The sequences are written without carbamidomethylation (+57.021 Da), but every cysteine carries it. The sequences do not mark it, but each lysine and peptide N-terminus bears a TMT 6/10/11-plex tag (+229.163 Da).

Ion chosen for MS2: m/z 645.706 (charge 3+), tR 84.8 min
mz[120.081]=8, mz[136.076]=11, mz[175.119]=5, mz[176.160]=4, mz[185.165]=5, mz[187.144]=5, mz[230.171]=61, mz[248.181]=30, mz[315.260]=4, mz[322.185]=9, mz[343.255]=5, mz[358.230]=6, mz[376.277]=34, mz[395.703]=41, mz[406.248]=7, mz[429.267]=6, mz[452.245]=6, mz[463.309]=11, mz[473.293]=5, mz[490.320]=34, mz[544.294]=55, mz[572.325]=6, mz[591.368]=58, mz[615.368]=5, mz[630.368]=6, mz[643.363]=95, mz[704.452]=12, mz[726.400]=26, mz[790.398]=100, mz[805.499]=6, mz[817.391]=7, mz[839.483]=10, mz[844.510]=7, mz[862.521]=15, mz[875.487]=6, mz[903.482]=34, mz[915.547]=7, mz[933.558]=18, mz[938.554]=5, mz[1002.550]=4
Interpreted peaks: 790.398: b5+; 643.363: b4+; 230.171: whole tag; 591.368: y3+; 544.294: b3+; 376.277: y1+; 490.320: y2+; 903.482: b6+; 726.400: b5-CH4SO+; 933.558: y7+; 862.521: y6+; 704.452: y4+; 839.483: b6-CH4SO+; 915.547: y7-H2O+; 844.510: y6-H2O+; 358.230: b1+; 875.487: a6+; 429.267: b2+; 805.499: y5+; 615.368: a4+; 473.293: y2-NH3+; 938.554: b7-CH4SO+; 1002.550: b7+
Call: QADVM[Oxidation]IVAGTLTNK, 0.99
Molecular formula: C78[13C]8H149N19[15N]2O26S | Bond coverage: 13 of 13 | From protein: NADH dehydrogenase [ubiquinone] iron-sulfur protein 7, mitochondrial (Ndufs7, Q9DC70) | Measured neutral mass: 1934.096 Da | Residues the ladder does not order: none

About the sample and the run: The biological source of the sample is Mus musculus. Recorded for this sample: material: spinal cord, Triton X-100 insoluble fraction; extract: 0.5% Triton X-100 insoluble fraction. The protein sample was treated with trypsin for digestion. Data were collected on Orbitrap Fusion Lumos.